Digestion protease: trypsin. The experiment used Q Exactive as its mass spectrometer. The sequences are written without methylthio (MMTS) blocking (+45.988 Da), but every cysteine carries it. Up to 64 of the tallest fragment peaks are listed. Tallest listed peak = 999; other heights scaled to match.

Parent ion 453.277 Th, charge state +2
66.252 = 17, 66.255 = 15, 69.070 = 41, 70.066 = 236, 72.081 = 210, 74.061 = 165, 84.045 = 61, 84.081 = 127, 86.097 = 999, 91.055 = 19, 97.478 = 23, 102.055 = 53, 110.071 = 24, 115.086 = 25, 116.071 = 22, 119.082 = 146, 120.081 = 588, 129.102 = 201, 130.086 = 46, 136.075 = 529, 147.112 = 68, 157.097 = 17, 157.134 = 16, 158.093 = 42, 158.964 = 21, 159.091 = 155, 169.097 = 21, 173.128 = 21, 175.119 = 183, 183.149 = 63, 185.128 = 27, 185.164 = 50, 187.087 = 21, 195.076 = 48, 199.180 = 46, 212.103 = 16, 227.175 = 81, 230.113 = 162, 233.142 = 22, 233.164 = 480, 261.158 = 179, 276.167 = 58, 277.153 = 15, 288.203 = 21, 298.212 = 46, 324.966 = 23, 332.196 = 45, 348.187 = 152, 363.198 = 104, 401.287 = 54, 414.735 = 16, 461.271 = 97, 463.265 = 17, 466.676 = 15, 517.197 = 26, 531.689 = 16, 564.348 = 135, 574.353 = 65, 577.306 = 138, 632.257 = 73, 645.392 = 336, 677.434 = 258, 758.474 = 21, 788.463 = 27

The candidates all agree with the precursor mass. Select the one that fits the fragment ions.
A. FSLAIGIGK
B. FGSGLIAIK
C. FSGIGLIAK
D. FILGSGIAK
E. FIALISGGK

Best fit: E

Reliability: very high
What each peak is:
147.11: y1+ +K
348.19: y4+ +SGG
461.27: y5+ +I
574.35: y6+ +L
758.47: y8+ +IA
261.16: b2+ +FI
332.20: b3+ +A
645.39: b6+ +LIS
129.10: y1-H2O+
130.09: y1-NH3+
233.16: a2+
157.13: internal IA-CO
185.13: internal IA
199.18: internal LI-CO
227.18: internal LI
298.21: internal IAL
84.08: imm(K-NH3)
86.10: imm(L/I)
120.08: imm(F)